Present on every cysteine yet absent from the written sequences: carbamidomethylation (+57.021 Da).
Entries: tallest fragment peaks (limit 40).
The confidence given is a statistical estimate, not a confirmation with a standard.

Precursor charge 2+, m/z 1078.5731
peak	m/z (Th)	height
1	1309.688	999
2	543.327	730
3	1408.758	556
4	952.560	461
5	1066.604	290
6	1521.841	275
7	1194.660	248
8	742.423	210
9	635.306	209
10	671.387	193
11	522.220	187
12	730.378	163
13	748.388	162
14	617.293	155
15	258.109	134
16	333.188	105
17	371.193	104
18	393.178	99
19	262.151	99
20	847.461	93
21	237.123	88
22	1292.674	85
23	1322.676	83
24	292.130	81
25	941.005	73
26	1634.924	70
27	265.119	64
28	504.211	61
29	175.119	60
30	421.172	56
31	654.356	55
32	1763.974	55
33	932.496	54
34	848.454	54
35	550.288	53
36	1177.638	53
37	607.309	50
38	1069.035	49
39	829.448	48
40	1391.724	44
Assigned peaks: [(175.119, "y1 +R"), (262.151, "y2 +S"), (333.188, "y3 +A"), (543.327, "y5 +PL"), (671.387, "y6 +Q"), (742.423, "y7 +A"), (952.560, "y9 +PI"), (1066.604, "y10 +N"), (1194.660, "y11 +Q"), (1309.688, "y12 +N[Deamidated]"), (1408.758, "y13 +V"), (1521.841, "y14 +L"), (1634.924, "y15 +L"), (1763.974, "y16 +E"), (265.119, "b2 +TY"), (393.178, "b3 +Q"), (522.220, "b4 +E"), (635.306, "b5 +L"), (748.388, "b6 +L"), (847.461, "b7 +V"), (654.356, "y6-NH3"), (1177.638, "y11-NH3"), (1292.674, "y12-NH3"), (1391.724, "y13-NH3"), (504.211, "b4-H2O"), (617.293, "b5-H2O"), (730.378, "b6-H2O"), (829.448, "b7-H2O"), (237.123, "a2"), (607.309, "a5"), (258.109, "QE internal"), (292.130, "YQ internal"), (371.193, "QEL internal"), (421.172, "YQE internal")]
Putative peptide: TYQELLVN[Deamidated]QNPIAQPLASR
Confidence: 0.98
Calculated mass: 2155.1273 Da
Matched intensity: 95%
Backbone bonds with an ion: 15 of 18
Protein match: H/ACA ribonucleoprotein complex subunit 2 (NHP2, Q9NX24)
Position in protein: 23-41
Neutral mass: 2155.132 Da
Stretches of unproven order: T1-Y2, P11-I12, P15-L16

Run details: The sample was prepared from Homo sapiens. Digestion: trypsin. Fragmentation = HCD.